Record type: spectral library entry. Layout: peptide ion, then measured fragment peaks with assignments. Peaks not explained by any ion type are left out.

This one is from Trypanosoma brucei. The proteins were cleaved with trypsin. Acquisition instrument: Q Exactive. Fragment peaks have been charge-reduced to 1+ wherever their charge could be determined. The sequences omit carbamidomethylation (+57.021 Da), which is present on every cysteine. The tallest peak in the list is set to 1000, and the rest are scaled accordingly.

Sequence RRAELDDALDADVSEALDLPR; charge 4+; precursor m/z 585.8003
m=102.056 h=74 (Imm-E)
m=157.134 h=41 (int(AL-CO))
m=158.093 h=19 (y1-NH3)
m=175.119 h=120 (y1)
m=185.129 h=21 (int(AL))
m=187.072 h=34 (int(DA))
m=187.108 h=27 (int(VS))
m=189.087 h=35 (int(SE-CO))
m=199.072 h=18 (int(SE-H2O))
m=201.124 h=26 (int(LD-CO))
m=217.082 h=45 (int(SE))
m=229.119 h=24 (int(LD))
m=255.145 h=115 (y2-NH3)
m=272.172 h=96 (y2)
m=300.156 h=30 (int(DAL))
m=385.256 h=243 (y3)
m=500.284 h=206 (y4)
m=613.368 h=118 (y5)
m=662.322 h=25 (b12-H2O^2)
m=662.813 h=26 (b12-NH3^2)
m=684.407 h=200 (y6)
m=741.401 h=194 (b6)
m=813.450 h=72 (y7)
m=839.402 h=31 (b7-NH3)
m=856.429 h=366 (b7)
m=864.417 h=23 (b16^2)
m=900.480 h=146 (y8)
m=910.443 h=37 (b8-NH3)
m=927.466 h=156 (b8)
m=1012.561 h=25 (a9)
m=1040.552 h=117 (b9)
m=1138.557 h=43 (b10-NH3)
m=1155.578 h=605 (b10)
m=1226.614 h=83 (b11)
m=1341.642 h=1000 (b12)
m=1440.712 h=38 (b13)
m=1509.730 h=140 (b14-H2O)
m=1527.748 h=45 (b14)
m=1628.789 h=39 (a15)
m=1656.781 h=98 (b15)
Estimated probability: 99%

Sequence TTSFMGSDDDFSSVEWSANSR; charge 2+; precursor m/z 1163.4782
m=120.081 h=160 (Imm-F)
m=175.120 h=141 (y1)
m=185.093 h=141 (b2-H2O)
m=202.083 h=193 (int(NS))
m=203.103 h=149 (b2)
m=207.113 h=101 (int(SF-CO))
m=235.108 h=102 (int(SF))
m=260.088 h=151 (int(GSD))
m=262.151 h=112 (y2)
m=272.125 h=483 (b3-H2O)
m=376.195 h=198 (y3)
m=409.209 h=72 (a4)
m=419.196 h=327 (b4-H2O)
m=437.205 h=138 (b4)
m=447.231 h=242 (y4)
m=534.264 h=994 (y5)
m=720.345 h=872 (y6)
m=849.386 h=1000 (y7)
m=1035.504 h=285 (y9)
m=1122.514 h=643 (y10)
m=1269.597 h=250 (y11)
m=1384.603 h=194 (y12)
m=1499.619 h=111 (y13)
Estimated probability: 99%

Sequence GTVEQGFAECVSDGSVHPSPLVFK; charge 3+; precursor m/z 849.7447
m=101.072 h=175 (Imm-Q)
m=102.056 h=127 (Imm-E)
m=110.072 h=280 (Imm-H)
m=120.081 h=700 (Imm-F)
m=129.103 h=501 (y1-H2O)
m=130.087 h=150 (y1-NH3)
m=147.113 h=267 (y1)
m=159.077 h=109 (b2)
m=173.092 h=109 (int(AE-CO))
m=201.088 h=151 (int(AE))
m=201.123 h=134 (int(TV))
m=229.118 h=319 (int(VE))
m=240.099 h=216 (int(EQ-H2O))
m=240.135 h=643 (b3-H2O)
m=258.109 h=115 (int(EQ))
m=258.144 h=156 (b3)
m=294.182 h=395 (y2)
m=361.117 h=132 (int(AEC))
m=369.178 h=178 (b4-H2O)
m=387.186 h=205 (b4)
m=393.250 h=106 (y3)
m=603.387 h=244 (y5)
m=787.474 h=1000 (y7)
m=814.909 h=234 (y15^2)
m=815.410 h=288 (y15^2 M+1)
m=924.534 h=240 (y8)
m=1167.650 h=157 (y11)
m=1282.665 h=97 (y12)
m=1369.710 h=466 (y13)
m=1468.775 h=121 (y14)
m=1739.828 h=193 (y16-H2O)
m=1757.847 h=361 (y16)
m=1828.889 h=715 (y17)
m=2032.979 h=745 (y19)
m=2143.018 h=360 (y20-H2O)
m=2161.024 h=105 (y20)
Estimated probability: 99%